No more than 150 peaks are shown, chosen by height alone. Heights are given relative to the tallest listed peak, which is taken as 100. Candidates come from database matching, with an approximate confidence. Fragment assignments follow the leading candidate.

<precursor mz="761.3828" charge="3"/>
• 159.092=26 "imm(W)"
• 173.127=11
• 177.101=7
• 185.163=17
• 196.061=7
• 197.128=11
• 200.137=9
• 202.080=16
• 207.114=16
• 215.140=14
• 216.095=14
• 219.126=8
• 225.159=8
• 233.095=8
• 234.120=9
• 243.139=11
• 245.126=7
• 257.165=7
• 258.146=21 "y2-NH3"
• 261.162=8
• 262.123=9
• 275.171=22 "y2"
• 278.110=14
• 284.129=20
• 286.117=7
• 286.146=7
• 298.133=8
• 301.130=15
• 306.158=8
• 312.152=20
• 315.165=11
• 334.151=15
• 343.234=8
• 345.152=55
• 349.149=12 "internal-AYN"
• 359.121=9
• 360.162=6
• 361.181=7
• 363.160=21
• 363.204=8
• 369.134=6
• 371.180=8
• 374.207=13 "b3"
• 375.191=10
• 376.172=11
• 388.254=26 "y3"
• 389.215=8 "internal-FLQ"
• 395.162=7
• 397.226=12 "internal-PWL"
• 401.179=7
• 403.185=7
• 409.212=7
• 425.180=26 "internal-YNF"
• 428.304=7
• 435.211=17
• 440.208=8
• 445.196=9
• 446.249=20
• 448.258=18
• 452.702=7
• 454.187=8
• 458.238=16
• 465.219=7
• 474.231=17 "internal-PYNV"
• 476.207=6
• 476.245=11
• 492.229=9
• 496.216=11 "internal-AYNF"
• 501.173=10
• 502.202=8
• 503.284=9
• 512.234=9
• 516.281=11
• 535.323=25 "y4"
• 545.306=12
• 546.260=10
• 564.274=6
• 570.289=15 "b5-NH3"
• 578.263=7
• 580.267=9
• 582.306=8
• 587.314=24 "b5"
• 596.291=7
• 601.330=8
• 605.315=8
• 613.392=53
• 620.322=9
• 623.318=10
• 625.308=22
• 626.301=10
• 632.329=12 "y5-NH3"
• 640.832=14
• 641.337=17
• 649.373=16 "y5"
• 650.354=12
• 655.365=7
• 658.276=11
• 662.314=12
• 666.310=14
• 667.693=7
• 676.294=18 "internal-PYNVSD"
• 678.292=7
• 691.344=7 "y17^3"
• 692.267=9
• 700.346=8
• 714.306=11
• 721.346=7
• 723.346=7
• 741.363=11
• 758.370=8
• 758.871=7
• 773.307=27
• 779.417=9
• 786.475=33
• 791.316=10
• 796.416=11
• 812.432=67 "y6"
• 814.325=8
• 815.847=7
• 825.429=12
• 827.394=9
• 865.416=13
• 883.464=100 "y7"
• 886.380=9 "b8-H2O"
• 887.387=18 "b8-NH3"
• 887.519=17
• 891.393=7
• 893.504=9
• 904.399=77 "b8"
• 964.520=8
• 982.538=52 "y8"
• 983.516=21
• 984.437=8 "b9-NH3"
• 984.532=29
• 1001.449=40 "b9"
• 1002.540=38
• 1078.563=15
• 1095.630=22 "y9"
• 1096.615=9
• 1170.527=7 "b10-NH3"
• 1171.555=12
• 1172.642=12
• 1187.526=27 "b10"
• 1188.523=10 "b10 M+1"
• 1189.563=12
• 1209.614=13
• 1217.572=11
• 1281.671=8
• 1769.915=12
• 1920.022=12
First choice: LPYNVSDDPWLVAYNFLQK (99%)
Modified residues: none
Mass error: -6.7 ppm
Cleavages seen: 13 of 18
From protein: Phospholipase A-2-activating protein (Plaa, P54319)
Residues the ladder does not order: L1-P2, N4-V5, S6-D8, Q18-K19
Likely also present: GGFTIFWADDGLDTGDLLLQK [z=3] - 623.318 is b6; 786.475 is y7; 887.519 is y8; 1002.540 is y9; 1172.642 is y11

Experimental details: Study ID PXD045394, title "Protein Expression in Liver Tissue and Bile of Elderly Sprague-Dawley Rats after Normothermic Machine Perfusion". The sample was taken from Rattus norvegicus. The proteins had been digested by trypsin. The mass spectrometer used for acquisition was impact II.